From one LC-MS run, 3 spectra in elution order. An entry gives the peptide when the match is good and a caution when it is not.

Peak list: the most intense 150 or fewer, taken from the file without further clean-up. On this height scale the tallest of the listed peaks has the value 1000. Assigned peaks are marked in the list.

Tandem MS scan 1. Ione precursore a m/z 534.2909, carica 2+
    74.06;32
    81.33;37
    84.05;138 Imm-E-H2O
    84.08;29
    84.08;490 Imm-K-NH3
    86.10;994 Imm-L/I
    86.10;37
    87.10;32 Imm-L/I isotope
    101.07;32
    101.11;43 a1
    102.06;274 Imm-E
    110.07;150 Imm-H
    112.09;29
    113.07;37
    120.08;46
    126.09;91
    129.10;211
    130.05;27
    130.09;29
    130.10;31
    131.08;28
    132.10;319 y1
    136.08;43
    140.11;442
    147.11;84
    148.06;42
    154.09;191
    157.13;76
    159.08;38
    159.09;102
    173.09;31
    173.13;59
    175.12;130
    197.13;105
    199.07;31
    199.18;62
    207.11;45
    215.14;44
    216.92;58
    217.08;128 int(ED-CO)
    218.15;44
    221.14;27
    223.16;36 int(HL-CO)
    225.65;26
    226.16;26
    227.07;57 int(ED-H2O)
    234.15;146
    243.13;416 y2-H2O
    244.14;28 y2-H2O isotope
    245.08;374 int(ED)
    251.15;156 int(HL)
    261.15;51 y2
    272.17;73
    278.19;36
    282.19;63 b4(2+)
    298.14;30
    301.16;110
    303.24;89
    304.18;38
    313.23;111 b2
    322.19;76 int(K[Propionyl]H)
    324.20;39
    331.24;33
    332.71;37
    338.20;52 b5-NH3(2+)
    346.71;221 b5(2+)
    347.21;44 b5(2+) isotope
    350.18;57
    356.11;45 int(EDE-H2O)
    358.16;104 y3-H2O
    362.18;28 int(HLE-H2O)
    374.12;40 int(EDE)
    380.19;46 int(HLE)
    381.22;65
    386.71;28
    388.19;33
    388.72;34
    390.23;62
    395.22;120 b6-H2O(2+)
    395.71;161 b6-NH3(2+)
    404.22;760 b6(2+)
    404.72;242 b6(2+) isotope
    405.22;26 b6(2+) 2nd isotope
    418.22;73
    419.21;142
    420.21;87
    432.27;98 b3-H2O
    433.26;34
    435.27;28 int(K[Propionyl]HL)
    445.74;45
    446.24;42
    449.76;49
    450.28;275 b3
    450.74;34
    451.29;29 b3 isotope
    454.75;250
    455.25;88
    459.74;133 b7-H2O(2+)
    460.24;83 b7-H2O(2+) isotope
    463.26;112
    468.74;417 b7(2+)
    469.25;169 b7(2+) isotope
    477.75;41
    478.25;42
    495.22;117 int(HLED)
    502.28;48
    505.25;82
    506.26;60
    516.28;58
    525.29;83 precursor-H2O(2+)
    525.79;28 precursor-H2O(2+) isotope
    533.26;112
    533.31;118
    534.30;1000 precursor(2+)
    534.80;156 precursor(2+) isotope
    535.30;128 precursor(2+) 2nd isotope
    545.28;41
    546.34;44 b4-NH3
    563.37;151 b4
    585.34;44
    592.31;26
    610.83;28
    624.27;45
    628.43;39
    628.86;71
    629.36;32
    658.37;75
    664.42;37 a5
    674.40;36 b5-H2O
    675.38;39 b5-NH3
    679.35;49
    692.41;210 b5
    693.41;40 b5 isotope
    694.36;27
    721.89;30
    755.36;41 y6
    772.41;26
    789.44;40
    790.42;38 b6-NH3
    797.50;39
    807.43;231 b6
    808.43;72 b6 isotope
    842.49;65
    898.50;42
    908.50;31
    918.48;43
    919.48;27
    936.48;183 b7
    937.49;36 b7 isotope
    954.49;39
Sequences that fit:
  KK[Propionyl]HLEDEL | 80%
  K[Propionyl]KHLEDEL | 10%
Observed mass: 1066.567 Da

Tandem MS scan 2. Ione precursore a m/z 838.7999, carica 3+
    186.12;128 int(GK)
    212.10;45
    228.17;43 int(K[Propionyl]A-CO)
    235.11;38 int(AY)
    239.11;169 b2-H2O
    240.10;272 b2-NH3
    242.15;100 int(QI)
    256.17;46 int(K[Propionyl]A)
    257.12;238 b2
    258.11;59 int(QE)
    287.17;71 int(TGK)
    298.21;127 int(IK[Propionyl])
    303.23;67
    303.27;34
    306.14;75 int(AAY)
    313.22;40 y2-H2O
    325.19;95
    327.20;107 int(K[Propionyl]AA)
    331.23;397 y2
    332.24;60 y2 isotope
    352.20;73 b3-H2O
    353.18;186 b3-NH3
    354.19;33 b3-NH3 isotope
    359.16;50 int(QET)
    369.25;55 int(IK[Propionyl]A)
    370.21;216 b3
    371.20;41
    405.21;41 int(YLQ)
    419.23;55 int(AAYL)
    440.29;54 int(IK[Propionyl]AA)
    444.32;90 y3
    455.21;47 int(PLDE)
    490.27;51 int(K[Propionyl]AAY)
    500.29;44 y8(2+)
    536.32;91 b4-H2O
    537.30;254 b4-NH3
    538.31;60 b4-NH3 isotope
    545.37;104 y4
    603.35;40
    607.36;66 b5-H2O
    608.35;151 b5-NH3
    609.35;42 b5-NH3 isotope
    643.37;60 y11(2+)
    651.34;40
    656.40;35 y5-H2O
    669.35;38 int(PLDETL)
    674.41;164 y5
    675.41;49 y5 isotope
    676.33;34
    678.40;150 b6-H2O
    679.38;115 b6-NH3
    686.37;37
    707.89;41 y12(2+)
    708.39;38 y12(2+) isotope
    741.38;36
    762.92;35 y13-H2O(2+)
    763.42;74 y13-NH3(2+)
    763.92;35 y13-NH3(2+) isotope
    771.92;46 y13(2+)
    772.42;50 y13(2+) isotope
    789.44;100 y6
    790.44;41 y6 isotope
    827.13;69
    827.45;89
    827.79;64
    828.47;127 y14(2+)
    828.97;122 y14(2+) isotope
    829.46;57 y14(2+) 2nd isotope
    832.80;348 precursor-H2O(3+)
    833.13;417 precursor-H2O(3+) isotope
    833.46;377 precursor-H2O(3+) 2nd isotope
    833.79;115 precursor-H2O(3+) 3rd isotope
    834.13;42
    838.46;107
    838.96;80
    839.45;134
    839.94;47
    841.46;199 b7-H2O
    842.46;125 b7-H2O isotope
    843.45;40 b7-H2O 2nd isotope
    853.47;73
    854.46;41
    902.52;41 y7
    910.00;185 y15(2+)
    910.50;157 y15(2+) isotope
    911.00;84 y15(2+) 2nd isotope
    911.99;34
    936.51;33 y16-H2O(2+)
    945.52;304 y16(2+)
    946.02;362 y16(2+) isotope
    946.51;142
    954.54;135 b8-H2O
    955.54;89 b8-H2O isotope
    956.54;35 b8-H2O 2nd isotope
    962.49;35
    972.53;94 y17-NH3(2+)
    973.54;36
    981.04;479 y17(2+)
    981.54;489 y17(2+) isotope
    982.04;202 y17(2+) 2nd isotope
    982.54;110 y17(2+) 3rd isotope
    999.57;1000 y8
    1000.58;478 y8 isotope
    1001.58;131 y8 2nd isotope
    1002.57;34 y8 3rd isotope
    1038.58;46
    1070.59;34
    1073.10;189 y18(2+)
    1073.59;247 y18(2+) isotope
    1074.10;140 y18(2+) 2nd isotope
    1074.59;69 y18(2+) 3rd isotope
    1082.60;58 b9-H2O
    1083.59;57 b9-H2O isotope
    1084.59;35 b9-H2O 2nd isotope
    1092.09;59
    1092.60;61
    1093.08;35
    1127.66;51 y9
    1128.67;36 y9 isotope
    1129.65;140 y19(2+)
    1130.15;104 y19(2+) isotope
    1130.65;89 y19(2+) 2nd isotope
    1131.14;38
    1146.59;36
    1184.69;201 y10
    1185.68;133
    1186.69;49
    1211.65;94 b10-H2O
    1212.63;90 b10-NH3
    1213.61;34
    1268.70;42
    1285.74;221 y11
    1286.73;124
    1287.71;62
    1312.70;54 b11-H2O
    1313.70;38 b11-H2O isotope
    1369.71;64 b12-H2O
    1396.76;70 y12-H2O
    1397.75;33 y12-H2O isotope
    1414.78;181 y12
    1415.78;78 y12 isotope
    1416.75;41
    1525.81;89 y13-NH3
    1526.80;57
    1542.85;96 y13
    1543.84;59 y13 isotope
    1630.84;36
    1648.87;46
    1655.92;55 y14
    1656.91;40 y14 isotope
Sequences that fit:
  QQIK[Propionyl]AAYLQETGKPLDETLK[Propionyl]K | 90%
Molecular formula: C113H188N28O36; Observed mass: 2513.378 Da

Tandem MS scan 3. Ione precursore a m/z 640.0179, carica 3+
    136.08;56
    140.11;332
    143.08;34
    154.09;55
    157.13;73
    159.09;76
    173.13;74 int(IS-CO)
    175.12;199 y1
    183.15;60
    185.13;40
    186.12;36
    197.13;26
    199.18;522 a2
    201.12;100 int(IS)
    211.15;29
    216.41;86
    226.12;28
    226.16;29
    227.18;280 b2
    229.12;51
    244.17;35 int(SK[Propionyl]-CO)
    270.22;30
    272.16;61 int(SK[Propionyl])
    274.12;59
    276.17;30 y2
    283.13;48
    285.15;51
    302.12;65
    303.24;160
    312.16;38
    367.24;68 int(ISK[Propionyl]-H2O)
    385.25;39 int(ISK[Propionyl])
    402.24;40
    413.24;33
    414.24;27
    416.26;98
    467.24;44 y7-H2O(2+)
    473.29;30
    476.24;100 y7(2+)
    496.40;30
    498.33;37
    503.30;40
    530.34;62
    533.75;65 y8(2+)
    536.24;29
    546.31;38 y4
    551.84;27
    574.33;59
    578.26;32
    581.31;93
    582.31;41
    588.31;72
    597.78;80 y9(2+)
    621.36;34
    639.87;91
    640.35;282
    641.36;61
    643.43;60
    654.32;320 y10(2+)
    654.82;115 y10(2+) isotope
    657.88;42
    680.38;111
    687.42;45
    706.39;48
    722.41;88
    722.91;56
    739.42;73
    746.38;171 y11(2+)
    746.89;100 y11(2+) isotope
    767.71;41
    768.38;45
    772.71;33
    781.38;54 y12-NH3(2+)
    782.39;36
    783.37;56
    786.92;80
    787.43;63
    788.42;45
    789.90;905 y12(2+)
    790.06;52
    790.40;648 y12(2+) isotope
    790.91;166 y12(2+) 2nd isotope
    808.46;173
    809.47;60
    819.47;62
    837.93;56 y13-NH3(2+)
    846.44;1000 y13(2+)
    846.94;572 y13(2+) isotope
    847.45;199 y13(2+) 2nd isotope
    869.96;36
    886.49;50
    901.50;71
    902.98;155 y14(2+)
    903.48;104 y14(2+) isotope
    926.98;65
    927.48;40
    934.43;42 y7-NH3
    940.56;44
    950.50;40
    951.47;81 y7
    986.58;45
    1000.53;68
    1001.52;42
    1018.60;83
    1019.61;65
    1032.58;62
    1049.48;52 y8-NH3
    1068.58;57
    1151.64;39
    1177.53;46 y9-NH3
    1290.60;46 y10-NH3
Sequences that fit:
  LLISK[Propionyl]LQDEFENRTR | 90%
Molecular formula: C84H140N24O27; Observed mass: 1917.032 Da

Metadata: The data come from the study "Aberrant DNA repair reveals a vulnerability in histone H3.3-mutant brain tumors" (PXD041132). Organism: Homo sapiens. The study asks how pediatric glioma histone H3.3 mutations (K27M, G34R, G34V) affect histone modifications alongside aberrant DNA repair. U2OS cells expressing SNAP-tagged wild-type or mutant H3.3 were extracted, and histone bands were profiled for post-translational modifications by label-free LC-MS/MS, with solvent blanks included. Sample conditions: strain: U2OS; material: cells (histone gel bands from total extract). Protease used: trypsin. Run on Q Exactive HF, fragmented with HCD.